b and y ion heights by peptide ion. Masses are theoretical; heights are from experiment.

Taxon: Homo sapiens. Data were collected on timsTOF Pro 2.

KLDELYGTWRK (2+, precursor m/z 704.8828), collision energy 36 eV
357.213 ... 32% b3;
486.256 ... 52% b4;
590.341 ... 19% y4;
599.340 ... 95% b5;
647.362 ... 100% y5;
762.403 ... 12% b6;
810.426 ... 65% y6;
1052.552 ... 26% y8;
1167.579 ... 12% y9;
1280.663 ... 28% y10

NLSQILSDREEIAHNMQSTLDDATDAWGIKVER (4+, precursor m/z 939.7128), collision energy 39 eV
403.230 ... 42% y3;
444.259 ... 57% y7++;
479.777 ... 41% y8++;
531.325 ... 32% y4;
537.291 ... 41% y9++;
587.814 ... 25% y10++;
623.333 ... 52% y11++;
643.323 ... 75% b11++;
644.409 ... 49% y5;
699.865 ... 33% b12++;
701.430 ... 52% y6;
738.360 ... 48% y13++;
803.913 ... 12% b14++;
887.510 ... 70% y7;
926.455 ... 100% b16++;
958.547 ... 35% y8;
990.484 ... 78% b17++;
1018.491 ... 57% y18++;
1034.000 ... 15% b18++;
1073.574 ... 33% y9;
1075.513 ... 12% y19++;
1141.066 ... 58% b20++;
1144.042 ... 12% y20++;
1174.621 ... 72% y10;
1245.659 ... 53% y11;
1256.093 ... 63% b22++;
1398.722 ... 48% b12;
1399.649 ... 30% b25++;
1435.167 ... 42% b26++;
1469.759 ... 16% b13

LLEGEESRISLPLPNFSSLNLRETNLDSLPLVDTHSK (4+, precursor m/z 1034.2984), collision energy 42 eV
227.175 ... 76% b2;
356.218 ... 35% b3;
413.239 ... 49% b4;
448.745 ... 81% y8++;
472.251 ... 61% y4;
514.275 ... 59% b9++;
557.791 ... 100% b10++;
587.278 ... 60% y5;
606.317 ... 27% y11++;
614.333 ... 54% b11++;
662.859 ... 67% y12++;
671.325 ... 27% b6;
686.347 ... 12% y6;
719.401 ... 48% b13++;
767.927 ... 84% b14++;
824.949 ... 52% b15++;
896.484 ... 34% y8;
898.483 ... 51% b16++;
969.518 ... 61% y17++;
1026.540 ... 27% y18++;
1027.542 ... 14% b9;
1042.057 ... 49% b19++;
1096.600 ... 36% y10;
1114.574 ... 25% b10;
1126.598 ... 20% y20++;
1170.114 ... 14% y21++;
1211.627 ... 75% y11;
1227.658 ... 15% b11;
1300.669 ... 27% y23++;
1349.196 ... 12% y24++;
1437.795 ... 31% b13;
1438.754 ... 25% y13;
1454.264 ... 67% y26++;
1462.280 ... 73% b26++;
1510.806 ... 29% y27++;
1519.793 ... 39% b27++;
1563.309 ... 64% b28++;
1619.851 ... 32% b29++